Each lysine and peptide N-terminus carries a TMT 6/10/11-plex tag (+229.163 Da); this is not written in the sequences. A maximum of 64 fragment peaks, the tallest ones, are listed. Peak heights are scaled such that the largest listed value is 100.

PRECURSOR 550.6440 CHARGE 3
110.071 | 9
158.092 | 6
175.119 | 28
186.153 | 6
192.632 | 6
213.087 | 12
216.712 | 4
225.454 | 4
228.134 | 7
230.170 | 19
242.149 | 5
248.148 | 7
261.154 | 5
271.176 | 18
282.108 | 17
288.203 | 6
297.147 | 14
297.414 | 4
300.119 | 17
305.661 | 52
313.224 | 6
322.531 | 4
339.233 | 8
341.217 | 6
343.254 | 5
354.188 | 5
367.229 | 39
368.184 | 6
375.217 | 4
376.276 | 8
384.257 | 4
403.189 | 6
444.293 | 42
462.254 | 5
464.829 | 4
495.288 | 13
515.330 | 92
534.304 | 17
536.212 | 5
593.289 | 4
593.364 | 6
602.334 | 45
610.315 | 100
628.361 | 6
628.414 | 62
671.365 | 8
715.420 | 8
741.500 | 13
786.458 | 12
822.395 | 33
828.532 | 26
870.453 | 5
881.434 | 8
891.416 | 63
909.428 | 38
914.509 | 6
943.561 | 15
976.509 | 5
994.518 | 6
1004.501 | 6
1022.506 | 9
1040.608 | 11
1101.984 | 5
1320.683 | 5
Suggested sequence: HQDPDSLIAGVIR
Estimated probability: 0.99
Modifications: only the fixed ones
Formula: C69[13C]4H121N20[15N]O22
Monoisotopic mass: 1648.9100 Da
Error: +0.1 ppm
Explained intensity: 80%
Cleavages seen: 11 of 12
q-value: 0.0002
Neutral mass: 1648.910 Da
Order not shown by the fragments: G10-V11
What each peak is:
610.315,b3
515.330,y5
891.416,b6-H2O
628.414,y6
305.661,b3++
444.293,y4
367.229,b1
909.428,b6
822.395,b5
175.119,y1
828.532,y8
230.170,whole tag
271.176,y2-NH3
300.119,int PDS
282.108,int PDS-H2O
943.561,y9
297.147,b3-NH3++
741.500,y7
495.288,b2
213.087,int DP
1040.608,y10
1022.506,b7
110.071,Imm-H
881.434,a6
339.233,a1
228.134,int AGV
248.148,b2++
403.189,b5-NH3++
1004.501,b7-H2O
288.203,y2
341.217,int IAGV
994.518,a7
158.092,y1-NH3
354.188,b4++
242.149,int IAG
593.289,b3-NH3

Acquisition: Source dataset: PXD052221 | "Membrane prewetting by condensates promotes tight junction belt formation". Sample organism: Canis lupus familiaris. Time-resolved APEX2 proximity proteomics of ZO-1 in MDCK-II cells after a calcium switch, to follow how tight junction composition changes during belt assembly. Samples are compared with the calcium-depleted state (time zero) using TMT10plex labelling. The peptides result from digestion with trypsin. Measured on Orbitrap Fusion Lumos.